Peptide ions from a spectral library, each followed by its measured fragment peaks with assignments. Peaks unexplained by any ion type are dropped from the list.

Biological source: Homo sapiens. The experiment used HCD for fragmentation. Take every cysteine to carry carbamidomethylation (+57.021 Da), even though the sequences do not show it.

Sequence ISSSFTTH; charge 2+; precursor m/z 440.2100
110.072	579	imm. H
120.082	77	imm. F
156.077	999	y1
173.129	566	a2
201.124	340	b2
239.114	175	y2-18
257.124	464	y2
331.155	84	y6-18^2
358.173	399	y3
505.245	147	y4
661.288	134	y6-18
679.300	736	y6
766.339	894	y7
Posterior probability: 0.90

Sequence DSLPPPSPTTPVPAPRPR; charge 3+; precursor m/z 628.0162
175.121	50	y1
185.058	25	b2-18
203.068	59	b2
255.147	111	y2-17
264.137	112	internal PPS-18
272.173	78	y2
282.147	316	internal PPS
298.142	178	b3-18
300.157	45	internal PTT
347.214	221	y6^2
379.201	210	internal PPPS
445.277	138	y8^2
495.799	95	y9^2
522.968	538	y15^3
523.302	634	y15^3 iso1
525.330	65	y4
537.319	30	y10-18^2
546.328	56	y10^2
581.296	64	internal PPSPTT
594.851	515	y11^2
638.373	304	y12^2
676.395	63	y6-17
677.891	59	y13-18^2
686.894	991	y13^2
687.396	999	y13^2 iso1
693.421	373	y6
726.912	117	y14-17^2
735.421	682	y14^2
735.922	693	y14^2 iso1
775.437	76	y15-17^2
783.948	500	y15^2
784.449	560	y15^2 iso1
872.517	66	y8-17
889.544	134	y8
Posterior probability: 0.99

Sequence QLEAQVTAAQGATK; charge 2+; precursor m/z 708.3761
129.103	91	y1-18
147.113	83	y1
200.104	393	internal AQ
214.156	338	a2
224.138	63	b2-18
225.124	99	b2-17
248.162	97	y2
354.168	387	b3-17
371.192	104	b3
376.220	111	y4
425.203	132	b4-17
575.316	145	y6
646.351	145	y7
651.358	88	b6-18
699.374	999	precursor-18^2
747.401	694	y8
846.479	504	y9
974.526	119	y10
1045.580	256	y11
1174.616	141	y12
Posterior probability: 0.90

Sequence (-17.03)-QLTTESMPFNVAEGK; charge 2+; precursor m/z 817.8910
129.103	23	y1-18
130.086	17	y1-17
147.113	18	y1
175.107	50	internal TT-28
185.092	61	internal TT-18
203.102	53	internal TT
204.134	174	y2
213.087	100	internal TE-18
231.097	85	internal TE
245.129	15	internal PF
300.119	117	internal TES-18
308.159	65	b3-18
315.164	60	y3-18
318.128	31	internal TES
326.169	72	b3
333.177	61	y3
359.172	86	internal PFN
404.214	254	y4
409.209	417	b4-18
427.220	150	b4
431.224	28	y8^2
458.238	110	internal PFNV
503.281	87	y5
529.274	28	internal PFNVA
538.251	182	b5-18
556.259	61	b5
617.322	77	y6
625.281	196	b6-18
643.291	90	b6
746.368	228	y7-18
764.393	24	y7
843.430	29	y8-18
844.408	25	y8-17
861.447	999	y8
992.477	154	y9
1079.522	378	y10
1208.549	66	y11
Posterior probability: 0.98